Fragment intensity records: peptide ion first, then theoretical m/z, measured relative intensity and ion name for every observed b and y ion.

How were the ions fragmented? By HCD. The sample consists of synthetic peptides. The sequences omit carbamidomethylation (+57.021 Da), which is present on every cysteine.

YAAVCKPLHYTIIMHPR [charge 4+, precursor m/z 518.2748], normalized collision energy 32
-----
137.0817[170] y3+++;
175.1190[501] y1;
205.1190[72] y3++;
235.1077[615] b2;
272.1717[999] y2;
306.1448[222] b3;
383.7233[39] y6++;
409.2306[389] y3;
434.2471[45] y7++;
515.7787[85] y8++;
520.7709[43] b9++;
540.2711[272] y4;
555.9620[216] y13+++;
584.3082[280] y9++;
588.9849[106] y14+++;
602.3026[47] b10++;
612.6639[448] y15+++;
636.3430[306] y16+++;
652.8264[95] b11++;
653.3552[345] y5;
689.3766[500] y11++;
709.3685[62] b12++;
753.4241[263] y12++;
766.4393[248] y6;
833.4395[440] y13++;
867.4869[401] y7;
882.9736[86] y14++;
1030.5503[244] y8;
1040.5345[47] b9;
1167.6091[39] y9;
1377.7460[64] y11
-----

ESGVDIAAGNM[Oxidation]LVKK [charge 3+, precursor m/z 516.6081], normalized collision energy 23
-----
403.2336[26] y7++;
438.7522[54] y8++;
474.2708[265] y9++;
530.8128[202] y10++;
588.3263[999] y11++;
637.8605[43] y12++;
666.3712[218] y13++;
709.8872[44] y14++;
805.4600[10] y7;
876.4971[8] y8
-----

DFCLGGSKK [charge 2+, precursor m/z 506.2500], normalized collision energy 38
-----
147.1128[267] y1;
263.1026[258] b2;
275.2078[205] y2;
362.2398[92] y3;
375.2024[137] y7++;
419.2613[132] y4;
423.1333[261] b3;
448.7366[52] y8++;
476.2827[999] y5;
589.3668[688] y6;
749.3975[702] y7
-----

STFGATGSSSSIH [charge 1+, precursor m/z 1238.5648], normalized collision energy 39
-----
156.0768[999] y1;
189.0870[41] b2;
269.1608[154] y2;
356.1928[73] y3;
393.1768[89] b4;
443.2249[44] y4;
530.2569[40] y5;
565.2617[38] b6;
674.3104[33] y7
-----